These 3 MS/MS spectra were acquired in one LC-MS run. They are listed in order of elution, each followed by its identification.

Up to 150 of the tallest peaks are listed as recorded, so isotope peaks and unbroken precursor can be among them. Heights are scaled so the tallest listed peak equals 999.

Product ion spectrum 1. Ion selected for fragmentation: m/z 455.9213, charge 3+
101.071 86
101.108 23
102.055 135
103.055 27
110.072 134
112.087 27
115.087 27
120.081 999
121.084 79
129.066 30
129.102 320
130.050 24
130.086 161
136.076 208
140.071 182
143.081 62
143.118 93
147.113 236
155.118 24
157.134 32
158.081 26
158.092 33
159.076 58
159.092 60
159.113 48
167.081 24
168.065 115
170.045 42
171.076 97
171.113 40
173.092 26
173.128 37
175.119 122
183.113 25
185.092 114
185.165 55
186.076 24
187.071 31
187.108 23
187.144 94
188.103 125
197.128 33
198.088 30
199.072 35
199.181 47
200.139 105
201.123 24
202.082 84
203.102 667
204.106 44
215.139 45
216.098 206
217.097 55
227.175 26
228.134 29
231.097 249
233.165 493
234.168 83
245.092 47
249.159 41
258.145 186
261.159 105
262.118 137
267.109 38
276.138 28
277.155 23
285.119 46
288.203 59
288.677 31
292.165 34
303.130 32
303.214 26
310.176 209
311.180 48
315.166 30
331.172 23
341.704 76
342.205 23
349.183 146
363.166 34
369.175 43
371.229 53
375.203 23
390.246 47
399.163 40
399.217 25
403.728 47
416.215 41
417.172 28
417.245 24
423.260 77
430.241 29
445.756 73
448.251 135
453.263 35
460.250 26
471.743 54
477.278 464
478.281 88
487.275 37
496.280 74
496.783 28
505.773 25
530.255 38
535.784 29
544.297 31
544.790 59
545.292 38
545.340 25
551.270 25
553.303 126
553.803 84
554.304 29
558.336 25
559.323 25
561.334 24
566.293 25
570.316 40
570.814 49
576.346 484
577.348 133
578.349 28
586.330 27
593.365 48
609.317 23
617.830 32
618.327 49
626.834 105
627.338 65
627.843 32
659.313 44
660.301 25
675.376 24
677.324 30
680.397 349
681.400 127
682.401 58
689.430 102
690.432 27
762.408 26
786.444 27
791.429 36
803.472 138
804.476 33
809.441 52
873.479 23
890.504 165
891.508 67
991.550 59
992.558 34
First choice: IFNTSNIVSSRK - 0.99
Matched peaks: 120.081 [immonium F], 233.165 [a2], 576.346 [y5], 477.278 [y4], 129.102 [y1-H2O], 147.113 [y1], 890.504 [y8], 130.086 [y1-NH3], 803.472 [y7], 577.348 [y5 13C], 553.303 [y10++], 261.159 [b2], 626.834 [y11++], 689.430 [y6], 478.281 [y4 13C], 553.803 [y10++ 13C], 234.168 [a2 13C], 121.084 [immonium F 13C], 496.280 [y9++], 445.756 [y8++], 891.508 [y8 13C], 627.338 [y11++ 13C], 991.550 [y9], 544.790 [y10-NH3++], 618.327 [y11-NH3++], 390.246 [y3], 285.119 [NTS-H2O internal], 659.313 [b6-H2O], 416.215 [TSNI internal], 545.292 [y10-NH3++ 13C], 487.275 [y9-H2O++], 992.558 [y9 13C], 363.166 [FNT internal], 804.476 [y7 13C], 617.830 [y11-H2O++], 303.130 [NTS internal], 627.843 [y11++ 13C2], 544.297 [y10-H2O++], 288.677 [y5++], 315.166 [SNI internal], 677.324 [b6], 430.241 [VSSR internal], 554.304 [y10++ 13C2], 578.349 [y5 13C2], 496.783 [y9++ 13C], 417.172 [NTSN internal], 112.087 [immonium R-NH3], 786.444 [y7-NH3], 690.432 [y6 13C], 460.250 [y4-NH3], 303.214 [y2], 558.336 [y5-H2O], 660.301 [b6-NH3], 559.323 [y5-NH3], 101.108 [immonium K], 331.172 [SSR internal], 375.203 [b3], 873.479 [y8-NH3]

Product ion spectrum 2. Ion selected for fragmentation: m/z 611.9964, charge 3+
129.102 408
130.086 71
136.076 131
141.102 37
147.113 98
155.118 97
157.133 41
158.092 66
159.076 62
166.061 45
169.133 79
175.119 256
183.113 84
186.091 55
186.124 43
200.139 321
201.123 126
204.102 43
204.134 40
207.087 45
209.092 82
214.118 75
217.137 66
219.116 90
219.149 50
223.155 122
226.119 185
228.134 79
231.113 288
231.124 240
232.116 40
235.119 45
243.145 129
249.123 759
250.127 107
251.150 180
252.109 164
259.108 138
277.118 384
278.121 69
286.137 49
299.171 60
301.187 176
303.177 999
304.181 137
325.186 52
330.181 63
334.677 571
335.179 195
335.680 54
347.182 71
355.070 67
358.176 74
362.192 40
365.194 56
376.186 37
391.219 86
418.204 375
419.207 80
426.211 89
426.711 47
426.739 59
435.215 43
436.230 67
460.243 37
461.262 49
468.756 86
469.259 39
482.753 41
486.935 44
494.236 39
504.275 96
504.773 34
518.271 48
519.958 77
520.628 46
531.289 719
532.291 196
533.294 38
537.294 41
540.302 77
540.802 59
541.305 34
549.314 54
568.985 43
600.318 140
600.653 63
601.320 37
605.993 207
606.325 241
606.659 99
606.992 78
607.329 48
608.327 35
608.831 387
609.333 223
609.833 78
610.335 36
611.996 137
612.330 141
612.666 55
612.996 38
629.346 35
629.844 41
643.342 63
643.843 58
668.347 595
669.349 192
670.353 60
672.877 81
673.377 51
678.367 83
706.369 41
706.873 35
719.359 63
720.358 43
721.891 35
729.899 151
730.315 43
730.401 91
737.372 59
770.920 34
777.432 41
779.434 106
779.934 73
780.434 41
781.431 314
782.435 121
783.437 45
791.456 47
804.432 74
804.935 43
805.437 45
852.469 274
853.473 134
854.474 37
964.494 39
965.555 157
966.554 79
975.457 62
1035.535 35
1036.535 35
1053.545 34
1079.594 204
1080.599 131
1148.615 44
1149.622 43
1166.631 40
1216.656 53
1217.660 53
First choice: EFVNKHNLALHLDGAR - 0.99
Matched peaks: 303.177 [y3], 249.123 [a2], 531.289 [y5], 668.347 [y6], 334.677 [y6++], 608.831 [y11++], 277.118 [b2], 418.204 [y4], 200.139 [NL-CO internal], 781.431 [y7], 852.469 [y8], 175.119 [y1], 606.325 [precursor-H2O+++ 13C], 609.333 [y11++ 13C], 605.993 [precursor-H2O+++], 1079.594 [y10], 532.291 [y5 13C], 335.179 [y6++ 13C], 669.349 [y6 13C], 251.150 [LH internal], 252.109 [HN internal], 965.555 [y9], 729.899 [y13++], 612.330 [precursor+++ 13C], 600.318 [b5-H2O], 259.108 [b2-H2O], 611.996 [precursor+++], 304.181 [y3 13C], 853.473 [y8 13C], 1080.599 [y10 13C], 243.145 [NK internal], 223.155 [LH-CO internal], 782.435 [y7 13C], 250.127 [a2 13C], 779.434 [y14++], 606.659 [precursor-H2O+++ 13C2], 730.401 [y13++ 13C], 426.211 [b7-H2O++], 391.219 [y7++], 672.877 [y12++], 419.207 [y4 13C], 966.554 [y9 13C], 228.134 [NL internal], 606.992 [precursor-H2O+++ 13C3], 609.833 [y11++ 13C2], 519.958 [y14+++], 540.302 [y10++], 214.118 [VN internal], 358.176 [b3-H2O], 779.934 [y14++ 13C], 278.121 [b2 13C], 436.230 [HNLA internal], 158.092 [y1-NH3], 643.342 [b11-H2O++], 299.171 [NLA internal], 670.353 [y6 13C2], 426.739 [y8++], 737.372 [b6-H2O], 540.802 [y10++ 13C], 643.843 [b11-H2O++ 13C], 365.194 [HNL internal], 612.666 [precursor+++ 13C2], 335.680 [y6++ 13C2], 1216.656 [y11], 1217.660 [y11 13C], 673.377 [y12++ 13C], 286.137 [LDG internal], 518.271 [b9-H2O++], 426.711 [b7-H2O++ 13C], 783.437 [y7 13C2], 486.935 [y13+++], 1148.615 [b10-H2O], 186.124 [VN-CO internal], 435.215 [b7++], 568.985 [y15+++], 1149.622 [b10-H2O 13C], 780.434 [y14++ 13C2], 482.753 [b8-H2O++], 1166.631 [b10], 964.494 [b8-H2O], 612.996 [precursor+++ 13C3], 533.294 [y5 13C2], 854.474 [y8 13C2], 376.186 [b3], 601.320 [b5-H2O 13C], 610.335 [y11++ 13C3], 1036.535 [b9-H2O 13C], 1035.535 [b9-H2O], 1053.545 [b9], 541.305 [y10++ 13C2], 770.920 [y14-NH3++]

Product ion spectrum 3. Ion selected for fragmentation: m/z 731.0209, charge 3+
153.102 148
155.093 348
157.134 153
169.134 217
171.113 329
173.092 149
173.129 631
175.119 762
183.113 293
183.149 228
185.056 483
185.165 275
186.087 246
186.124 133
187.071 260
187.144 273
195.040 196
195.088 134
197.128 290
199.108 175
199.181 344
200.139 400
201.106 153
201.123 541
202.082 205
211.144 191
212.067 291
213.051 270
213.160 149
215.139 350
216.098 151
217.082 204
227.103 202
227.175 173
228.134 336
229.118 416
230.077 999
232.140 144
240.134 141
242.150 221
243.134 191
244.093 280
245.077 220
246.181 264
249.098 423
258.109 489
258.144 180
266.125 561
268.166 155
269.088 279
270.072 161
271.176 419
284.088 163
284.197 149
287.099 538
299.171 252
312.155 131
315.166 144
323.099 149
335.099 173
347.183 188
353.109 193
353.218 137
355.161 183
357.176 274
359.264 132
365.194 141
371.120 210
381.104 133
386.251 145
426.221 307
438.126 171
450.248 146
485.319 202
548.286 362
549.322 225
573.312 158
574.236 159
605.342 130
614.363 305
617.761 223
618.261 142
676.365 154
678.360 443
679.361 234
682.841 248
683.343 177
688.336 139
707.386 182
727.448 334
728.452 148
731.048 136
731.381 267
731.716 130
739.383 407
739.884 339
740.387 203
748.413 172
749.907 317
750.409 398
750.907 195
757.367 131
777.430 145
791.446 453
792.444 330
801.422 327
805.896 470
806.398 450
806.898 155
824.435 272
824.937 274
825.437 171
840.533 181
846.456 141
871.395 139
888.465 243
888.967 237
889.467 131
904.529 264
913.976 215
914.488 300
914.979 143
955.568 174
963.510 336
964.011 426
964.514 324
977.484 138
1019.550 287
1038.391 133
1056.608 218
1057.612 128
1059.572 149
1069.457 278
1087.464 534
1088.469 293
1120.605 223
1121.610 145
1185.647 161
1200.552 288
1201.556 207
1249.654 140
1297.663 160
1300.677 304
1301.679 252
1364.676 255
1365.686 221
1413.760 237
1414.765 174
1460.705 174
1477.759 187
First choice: DNGEGAGILDETDIIEVM[Oxidation]RK - 0.99
Matched peaks: 230.077 [b2], 287.099 [b3], 258.109 [EGA internal], 791.446 [y6], 678.360 [y5], 739.383 [y12++], 739.884 [y12++ 13C], 727.448 [y6-CH4SO], 792.444 [y6 13C], 614.363 [y5-CH4SO], 1300.677 [y11-CH4SO], 212.067 [b2-H2O], 1019.550 [y8], 244.093 [GEG internal], 269.088 [b3-H2O], 824.937 [y14++ 13C], 824.435 [y14++], 213.051 [b2-NH3], 904.529 [y7], 1364.676 [y11], 1301.679 [y11-CH4SO 13C], 299.171 [GAGI internal], 682.841 [y11++], 186.087 [GAG internal], 888.465 [y16++], 888.967 [y16++ 13C], 1413.760 [y12-CH4SO], 679.361 [y5 13C], 549.322 [y4], 1120.605 [y9], 242.150 [AGI internal], 1365.686 [y11 13C], 1056.608 [y9-CH4SO], 202.082 [a2], 740.387 [y12++ 13C2], 485.319 [y4-CH4SO], 1477.759 [y12], 707.386 [y12-CH4SO++], 840.533 [y7-CH4SO], 683.343 [y11++ 13C], 1414.765 [y12-CH4SO 13C], 825.437 [y14++ 13C2], 270.072 [b3-NH3], 1185.647 [y10-CH4SO], 284.197 [GIL internal], 728.452 [y6-CH4SO 13C], 450.248 [y3], 1121.610 [y9 13C], 386.251 [y3-CH4SO], 1249.654 [y10], 889.467 [y16++ 13C2], 1057.612 [y9-CH4SO 13C]

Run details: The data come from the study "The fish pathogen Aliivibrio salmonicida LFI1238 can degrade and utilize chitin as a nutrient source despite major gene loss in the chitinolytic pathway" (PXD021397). Sample: Aliivibrio salmonicida LFI1238. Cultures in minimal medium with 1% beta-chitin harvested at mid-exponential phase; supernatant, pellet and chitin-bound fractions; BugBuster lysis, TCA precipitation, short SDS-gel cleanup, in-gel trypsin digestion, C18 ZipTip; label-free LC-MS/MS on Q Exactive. Sample details: strain: LFI1238; medium: minimal medium with 1% beta-chitin as sole carbon source; time: mid-exponential phase. The protease used was trypsin. Setup: Q Exactive, HCD.